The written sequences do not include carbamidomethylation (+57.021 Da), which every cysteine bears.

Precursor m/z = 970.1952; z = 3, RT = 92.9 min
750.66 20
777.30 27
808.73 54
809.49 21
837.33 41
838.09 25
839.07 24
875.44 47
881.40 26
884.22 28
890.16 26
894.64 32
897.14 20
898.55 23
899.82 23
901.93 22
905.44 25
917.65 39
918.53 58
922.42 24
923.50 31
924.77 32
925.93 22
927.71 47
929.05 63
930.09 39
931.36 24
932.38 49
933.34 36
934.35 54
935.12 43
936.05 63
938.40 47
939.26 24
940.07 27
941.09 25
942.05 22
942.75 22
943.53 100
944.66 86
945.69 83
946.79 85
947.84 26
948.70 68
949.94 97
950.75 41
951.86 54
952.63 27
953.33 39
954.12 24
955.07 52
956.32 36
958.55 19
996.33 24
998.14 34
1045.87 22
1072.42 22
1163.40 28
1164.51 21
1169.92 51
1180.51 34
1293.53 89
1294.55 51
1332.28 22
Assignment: none found
Measured neutral mass: 2907.564 Da

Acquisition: The sample: material: liver. Digestion protease: trypsin. Fragmentation used: CID. The fragment scans are low resolution (about ±0.5 m/z).